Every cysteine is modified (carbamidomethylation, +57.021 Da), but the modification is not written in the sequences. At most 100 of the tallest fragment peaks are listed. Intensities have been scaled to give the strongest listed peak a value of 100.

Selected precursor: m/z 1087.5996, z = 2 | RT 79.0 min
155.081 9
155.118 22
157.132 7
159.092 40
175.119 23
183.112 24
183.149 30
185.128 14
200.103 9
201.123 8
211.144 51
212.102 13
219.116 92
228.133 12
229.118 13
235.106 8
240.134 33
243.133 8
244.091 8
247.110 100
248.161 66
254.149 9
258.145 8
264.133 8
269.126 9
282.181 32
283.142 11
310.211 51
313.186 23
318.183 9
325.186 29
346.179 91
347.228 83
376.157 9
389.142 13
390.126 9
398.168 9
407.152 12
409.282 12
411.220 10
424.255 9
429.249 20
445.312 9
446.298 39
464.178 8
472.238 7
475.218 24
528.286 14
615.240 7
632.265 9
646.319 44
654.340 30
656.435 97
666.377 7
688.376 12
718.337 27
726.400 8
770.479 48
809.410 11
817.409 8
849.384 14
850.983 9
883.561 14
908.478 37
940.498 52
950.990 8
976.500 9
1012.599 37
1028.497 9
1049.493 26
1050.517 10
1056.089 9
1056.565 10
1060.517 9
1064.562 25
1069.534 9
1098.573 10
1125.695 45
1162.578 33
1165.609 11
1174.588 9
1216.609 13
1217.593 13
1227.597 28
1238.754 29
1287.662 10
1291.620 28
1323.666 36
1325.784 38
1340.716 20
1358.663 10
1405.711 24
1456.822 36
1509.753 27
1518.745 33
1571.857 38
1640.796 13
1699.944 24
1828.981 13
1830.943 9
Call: M(+15.99)VVEKDMSLLEINPLVVTK, probability 0.99
Modified residues: oxidation on M1 | Formula: C96H168N22O30S2 | Calculated monoisotopic mass: 2173.1738 Da | Error: +5.0 ppm | Bond coverage: 15 of 18 | Order not fixed by the main ion series: M1-V2, P14-L15, T18-K19
Explained peaks: b2 = 247.110, y6 = 656.435, a2 = 219.116, b3 = 346.179, y3 = 347.228, y2 = 248.161, int PLV = 310.211, int PL = 211.144, y7 = 770.479, y10 = 1125.695, b11++ = 646.319, y4 = 446.298, y12 = 1325.784, y14 = 1571.857, y9 = 1012.599, y13 = 1456.822, b13 = 1518.745, b10 = 1162.578, int EK-H2O = 240.134, b3-CH4SO = 282.181, int PL-CO = 183.149, b6-CH4SO = 654.340, int INP = 325.186, y11 = 1238.754, b11 = 1291.620, b6 = 718.337, b9 = 1049.493, b2-CH4SO = 183.112, b4 = 475.218, y15 = 1699.944, b7 = 849.384, y8 = 883.561, y16 = 1828.981, int VE = 229.118, int NP = 212.102, int IN = 228.133, int PLVV = 409.282, b4-CH4SO = 411.220, int NPLV = 424.255, a3 = 318.183, int SL = 201.123, int LE = 243.133, int EK = 258.145, int VEKD = 472.238
Probably co-isolated: YAEMGYTAAFEPAMLPANAR, 2+, precursor 1087.50. Ions: y1 = 175.119, b2 = 235.106, y5 = 528.286, y9 = 940.498, y10 = 1069.534, y11 = 1216.609

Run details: In terms of species, the sample is from Hyphomicrobium sp. MC8b. Protein cleavage by trypsin. MS instrument: Q Exactive HF.